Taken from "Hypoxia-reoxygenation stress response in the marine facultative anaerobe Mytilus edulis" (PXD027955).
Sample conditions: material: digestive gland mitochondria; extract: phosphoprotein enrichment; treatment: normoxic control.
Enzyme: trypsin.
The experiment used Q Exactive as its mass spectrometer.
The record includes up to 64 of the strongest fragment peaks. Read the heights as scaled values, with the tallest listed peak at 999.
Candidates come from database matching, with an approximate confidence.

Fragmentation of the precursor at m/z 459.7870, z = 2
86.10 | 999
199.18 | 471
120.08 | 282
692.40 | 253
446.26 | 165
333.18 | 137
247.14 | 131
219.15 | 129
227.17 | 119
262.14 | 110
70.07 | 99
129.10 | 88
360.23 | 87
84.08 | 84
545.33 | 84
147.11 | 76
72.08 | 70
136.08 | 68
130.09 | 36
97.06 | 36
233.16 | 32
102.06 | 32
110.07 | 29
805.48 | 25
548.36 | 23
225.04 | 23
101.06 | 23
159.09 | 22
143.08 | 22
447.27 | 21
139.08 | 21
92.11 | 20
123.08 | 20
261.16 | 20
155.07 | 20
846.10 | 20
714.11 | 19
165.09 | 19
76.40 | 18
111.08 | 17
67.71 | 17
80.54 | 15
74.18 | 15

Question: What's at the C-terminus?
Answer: Lysine [K].

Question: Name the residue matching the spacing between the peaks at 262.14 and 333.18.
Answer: The gap comes to 71.04. The residue that fits is alanine (A), residue mass 71.04.

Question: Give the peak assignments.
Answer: 72.08 [imm V]; 84.08 [imm K-NH3]; 86.10 [imm L/I]; 120.08 [imm F]; 129.10 [y1-H2O]; 130.09 [y1-NH3]; 147.11 [y1]; 199.18 [a2]; 219.15 [int(FV-CO)]; 227.17 [b2]; 233.16 [int(LF-CO)]; 247.14 [int(FV)]; 261.16 [int(LF)]; 262.14 [y2]; 333.18 [y3]; 360.23 [int(LFV)]; 446.26 [y4]; 545.33 [y5]; 692.40 [y6]; 805.48 [y7]

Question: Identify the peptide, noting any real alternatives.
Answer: LLFVLADK
Confidence: 99%
Alternative assignments: -